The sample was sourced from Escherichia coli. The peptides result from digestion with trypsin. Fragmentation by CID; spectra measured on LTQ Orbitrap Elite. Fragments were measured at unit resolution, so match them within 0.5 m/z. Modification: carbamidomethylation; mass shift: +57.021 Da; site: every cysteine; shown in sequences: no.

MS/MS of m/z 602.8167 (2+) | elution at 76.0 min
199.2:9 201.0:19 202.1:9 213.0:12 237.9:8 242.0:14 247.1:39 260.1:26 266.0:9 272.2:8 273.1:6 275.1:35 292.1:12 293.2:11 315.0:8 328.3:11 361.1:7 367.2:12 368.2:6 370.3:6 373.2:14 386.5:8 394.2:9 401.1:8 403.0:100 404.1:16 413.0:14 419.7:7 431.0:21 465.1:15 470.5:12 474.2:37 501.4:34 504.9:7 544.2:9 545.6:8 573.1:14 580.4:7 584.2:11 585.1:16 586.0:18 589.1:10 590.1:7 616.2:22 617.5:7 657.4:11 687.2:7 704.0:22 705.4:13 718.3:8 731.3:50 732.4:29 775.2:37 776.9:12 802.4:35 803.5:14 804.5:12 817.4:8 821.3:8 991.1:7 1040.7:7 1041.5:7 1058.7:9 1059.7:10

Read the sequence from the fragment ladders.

The precursor appears at m/z 602.8167 with charge 2+; its neutral mass is 1203.619 Da.

y series (read from the C-terminus; start 19.018, water plus a proton):
y2 260.1: +241.1 = a gap, perhaps K/Q + L/I
y4 501.4: +241.3 = a gap, perhaps K/Q + L/I
y5 616.2: +114.8 = D
y6 731.3: +115.1 = D
y7 802.4: +71.1 = A
From: last y ion; to: whole peptide (MH+); difference: 402.2 = a gap (residues unknown)

In the b series, reading runs from the N-terminus and begins at a proton (1.007):
b2 275.1: +274.1 = a gap, perhaps C(+57.02) + N, or H + H
b3 403.0: +127.9 = K/Q
b4 474.2: +71.2 = A
b5 589.1: +114.9 = D
b6 704.0: +114.9 = D
b7 817.4: +113.4 = L/I
Between the last b ion and the whole peptide (MH+ - H2O): 369.2 = a gap (residues unknown)

From b 817.4, y 260.1 and the neutral mass: 128.1 = K/Q

These singly charged ions give only part of the sequence: {274.1}(K/Q)ADDL(K/Q){241.1}. Each L may be isoleucine.

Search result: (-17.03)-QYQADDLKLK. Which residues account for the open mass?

(-17.03)-QY weighs 274.095, for the gap of 274.1.
LK weighs 241.179, for the gap of 241.1.
The peptide's calculated mass is 1203.614 Da.

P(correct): 99%
Annotated peaks: 242.0 y_2-H2O; 247.1 a_2; 260.1 y_2; 275.1 b_2; 370.3 y_3-H2O; 403.0 b_3; 404.1 b_3 13C; 474.2 b_4; 501.4 y_4; 589.1 b_5; 616.2 y_5; 687.2 b_6-NH3; 704.0 b_6; 731.3 y_6; 732.4 y_6 13C; 802.4 y_7; 803.5 y_7 13C; 817.4 b_7; 1041.5 b_9-NH3